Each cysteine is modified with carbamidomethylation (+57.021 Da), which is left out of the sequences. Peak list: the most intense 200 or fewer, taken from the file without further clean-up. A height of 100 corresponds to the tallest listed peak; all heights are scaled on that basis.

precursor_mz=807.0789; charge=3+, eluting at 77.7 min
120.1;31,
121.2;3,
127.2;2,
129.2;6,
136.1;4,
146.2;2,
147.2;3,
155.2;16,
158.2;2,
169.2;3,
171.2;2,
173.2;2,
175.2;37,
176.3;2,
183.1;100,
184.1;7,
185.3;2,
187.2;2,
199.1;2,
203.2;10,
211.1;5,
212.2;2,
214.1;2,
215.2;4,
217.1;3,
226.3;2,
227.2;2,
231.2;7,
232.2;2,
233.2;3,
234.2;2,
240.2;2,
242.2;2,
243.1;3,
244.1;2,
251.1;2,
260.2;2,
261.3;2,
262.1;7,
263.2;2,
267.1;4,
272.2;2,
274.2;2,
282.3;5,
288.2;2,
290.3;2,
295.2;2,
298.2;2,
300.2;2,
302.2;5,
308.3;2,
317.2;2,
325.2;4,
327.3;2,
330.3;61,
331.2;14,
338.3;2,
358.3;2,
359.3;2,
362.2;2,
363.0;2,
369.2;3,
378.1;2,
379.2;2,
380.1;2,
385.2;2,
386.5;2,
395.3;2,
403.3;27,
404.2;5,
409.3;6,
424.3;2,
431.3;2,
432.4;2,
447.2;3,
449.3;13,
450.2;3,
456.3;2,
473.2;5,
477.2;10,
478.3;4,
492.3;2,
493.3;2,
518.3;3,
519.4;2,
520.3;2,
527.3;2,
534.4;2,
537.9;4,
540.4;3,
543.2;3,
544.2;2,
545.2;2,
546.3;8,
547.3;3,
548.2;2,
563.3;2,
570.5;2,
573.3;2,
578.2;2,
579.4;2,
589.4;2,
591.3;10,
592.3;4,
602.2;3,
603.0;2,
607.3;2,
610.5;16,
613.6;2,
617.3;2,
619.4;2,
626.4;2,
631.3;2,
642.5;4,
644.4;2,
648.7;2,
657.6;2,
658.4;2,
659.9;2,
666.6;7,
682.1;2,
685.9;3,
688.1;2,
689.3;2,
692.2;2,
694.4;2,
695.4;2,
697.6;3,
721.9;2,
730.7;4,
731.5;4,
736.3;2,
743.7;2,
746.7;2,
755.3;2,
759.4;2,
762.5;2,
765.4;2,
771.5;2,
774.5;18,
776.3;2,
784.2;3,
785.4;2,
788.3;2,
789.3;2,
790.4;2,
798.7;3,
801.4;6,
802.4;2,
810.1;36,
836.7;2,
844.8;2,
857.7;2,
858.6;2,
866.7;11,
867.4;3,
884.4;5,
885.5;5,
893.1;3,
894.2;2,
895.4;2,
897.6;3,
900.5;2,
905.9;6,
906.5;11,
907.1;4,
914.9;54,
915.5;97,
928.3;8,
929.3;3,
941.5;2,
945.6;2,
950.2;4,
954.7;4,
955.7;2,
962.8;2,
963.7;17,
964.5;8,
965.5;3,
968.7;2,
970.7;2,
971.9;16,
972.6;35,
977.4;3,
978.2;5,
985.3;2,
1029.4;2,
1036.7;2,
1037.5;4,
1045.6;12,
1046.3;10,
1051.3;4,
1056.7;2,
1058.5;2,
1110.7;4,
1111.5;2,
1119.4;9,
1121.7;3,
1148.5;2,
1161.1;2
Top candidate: (+26.02)-VGFFNPIASEKEEGTRLDLDR, 90%
Modifications: an acetaldehyde adduct on the N-terminus | Calculated mass: 2418.2179 Da | Precursor mass error: -1.3 ppm | Bonds covered: 10 of 20 | Residues whose order the peaks leave open: V1-G2, S9-L17, L19-D20
Ion assignments:
183.1 b2
330.3 b3
914.9 y16^2+
175.2 y1
810.1 y14^2+
120.1 Imm-F
403.3 y3
774.5 y13^2+
971.9 y17^2+
610.5 y16^3+
155.2 a2
449.3 a4
1045.6 y18^2+
866.7 y15^2+
477.2 b4
591.3 b5
1119.4 y19^2+
302.2 a3
404.2 y3 isotope
592.3 b5 isotope
478.3 b4 isotope
518.3 y4
573.3 b5-18
941.5 b9-18

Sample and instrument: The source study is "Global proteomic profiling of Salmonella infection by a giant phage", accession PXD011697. The origin of the sample is Salmonella phage SPN3US. Sample conditions: material: cells; medium: M9CA medium with glucose. enzyme=trypsin. Spectra were acquired on Orbitrap Fusion Lumos. Expect fragment mass errors of up to 0.5 m/z.